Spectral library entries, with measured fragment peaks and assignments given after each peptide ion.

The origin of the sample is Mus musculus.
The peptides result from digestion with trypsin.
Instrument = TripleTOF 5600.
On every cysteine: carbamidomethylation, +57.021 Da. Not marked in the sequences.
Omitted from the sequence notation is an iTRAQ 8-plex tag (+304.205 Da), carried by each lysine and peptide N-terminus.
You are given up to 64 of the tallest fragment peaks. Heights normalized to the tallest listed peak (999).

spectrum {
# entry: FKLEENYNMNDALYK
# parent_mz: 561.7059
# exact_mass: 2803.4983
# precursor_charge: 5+
#ProductMz | Relative | ion
110.071 | 97 | 
136.076 | 870 | imm. Y
141.092 | 149 | 
141.101 | 215 | 
143.100 | 291 | 
145.098 | 147 | 
145.109 | 217 | 
147.109 | 244 | 
159.105 | 110 | 
160.088 | 154 | 
161.110 | 131 | 
163.112 | 83 | 
170.095 | 92 | 
171.059 | 91 | 
187.107 | 77 | 
201.183 | 950 | 
203.184 | 289 | 
205.191 | 129 | 
215.121 | 111 | 
219.194 | 551 | 
221.195 | 161 | 
223.202 | 80 | 
230.076 | 85 | 
263.070 | 123 | 
305.209 | 308 | 
305.210 | 119 | intact tag
323.222 | 107 | 
362.233 | 122 | 
388.249 | 342 | 
388.286 | 71 | 
406.259 | 302 | 
424.283 | 91 | a1+
440.279 | 622 | 
442.289 | 87 | 
442.793 | 181 | b2++
450.315 | 72 | 
451.316 | 999 | y1+
452.280 | 210 | b1+
461.309 | 70 | 
469.301 | 84 | 
487.318 | 86 | 
496.268 | 196 | 
505.327 | 255 | 
539.304 | 75 | 
563.349 | 127 | 
564.401 | 132 | 
588.360 | 314 | 
606.375 | 216 | 
614.366 | 159 | 
614.383 | 338 | y2+
659.398 | 84 | 
677.411 | 317 | 
799.500 | 80 | 
876.485 | 112 | 
939.477 | 92 | 
940.475 | 103 | 
941.472 | 163 | 
997.658 | 106 | b3+
1102.703 | 181 | 
1126.703 | 153 | b4+
1202.783 | 111 | 
1255.745 | 72 | b5+
1369.781 | 155 | b6+
1646.895 | 183 | b8+
}
Confidence in the match: 99%

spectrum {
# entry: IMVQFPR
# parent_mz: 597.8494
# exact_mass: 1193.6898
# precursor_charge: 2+
#ProductMz | Relative | ion
140.087 | 45 | 
141.093 | 120 | 
141.102 | 52 | 
143.100 | 146 | 
145.097 | 58 | 
145.108 | 72 | 
147.108 | 100 | 
159.088 | 68 | 
160.087 | 175 | 
161.101 | 58 | 
162.094 | 100 | 
171.058 | 51 | 
175.114 | 81 | 
189.111 | 45 | 
201.183 | 202 | 
203.181 | 101 | 
212.138 | 45 | 
219.192 | 93 | 
221.194 | 52 | 
245.132 | 84 | 
255.085 | 51 | 
255.144 | 223 | y2-NH3+
272.167 | 88 | y2+
304.228 | 42 | 
305.204 | 107 | 
305.219 | 65 | 
344.202 | 49 | 
359.168 | 59 | 
359.185 | 43 | 
390.291 | 46 | 
402.208 | 65 | y3-NH3+
418.293 | 314 | b1+
451.312 | 197 | 
547.303 | 96 | y4+
549.330 | 135 | b2+
549.349 | 102 | 
614.381 | 50 | 
618.431 | 51 | 
619.335 | 45 | 
646.364 | 139 | y5+
648.390 | 48 | 
648.413 | 77 | b3+
776.461 | 106 | b4+
777.400 | 415 | y6+
777.436 | 168 | 
778.418 | 97 | 
890.455 | 65 | 
890.492 | 691 | 
890.524 | 80 | 
891.513 | 175 | 
923.536 | 53 | b5+
973.534 | 51 | 
974.509 | 66 | 
976.499 | 64 | 
1031.592 | 52 | 
1046.564 | 61 | 
1046.619 | 48 | 
1048.571 | 45 | 
1048.607 | 85 | 
1050.561 | 84 | 
1050.635 | 77 | 
1052.573 | 87 | 
1054.589 | 60 | 
1194.684 | 999 | p+
}
Confidence in the match: 98%

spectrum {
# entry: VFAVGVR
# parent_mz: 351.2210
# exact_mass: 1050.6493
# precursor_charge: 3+
#ProductMz | Relative | ion
102.079 | 102 | 
103.055 | 95 | 
112.081 | 80 | 
129.100 | 73 | 
130.064 | 438 | 
130.095 | 87 | 
132.080 | 308 | 
136.076 | 109 | 
139.087 | 87 | 
141.097 | 169 | 
143.100 | 153 | 
143.115 | 102 | 
145.104 | 161 | 
147.105 | 110 | 
153.107 | 653 | 
155.082 | 75 | 
156.112 | 73 | 
157.133 | 95 | 
158.091 | 485 | y1-NH3+
159.091 | 999 | 
161.108 | 80 | 
163.108 | 73 | 
170.060 | 168 | 
171.057 | 102 | 
173.092 | 175 | 
175.117 | 830 | y1+
185.126 | 109 | 
187.089 | 102 | 
188.152 | 90 | 
190.156 | 80 | 
201.088 | 263 | 
201.184 | 102 | 
203.183 | 150 | 
219.115 | 102 | 
225.093 | 116 | 
227.108 | 95 | 
229.127 | 111 | 
257.159 | 80 | y2-NH3+
271.173 | 172 | 
272.125 | 109 | 
276.166 | 109 | 
288.209 | 96 | 
296.173 | 87 | 
304.232 | 81 | 
305.212 | 161 | intact tag
313.205 | 109 | 
314.181 | 80 | y3-NH3+
331.198 | 131 | 
331.210 | 183 | y3+
359.240 | 266 | 
404.277 | 447 | b1+
416.264 | 87 | 
430.275 | 204 | y4+
470.276 | 87 | 
471.268 | 80 | 
488.267 | 87 | 
488.293 | 116 | 
489.282 | 102 | 
491.291 | 90 | 
501.311 | 286 | y5+
551.347 | 80 | b2+
559.312 | 168 | 
559.333 | 139 | 
745.410 | 87 | 
}
Confidence in the match: 95%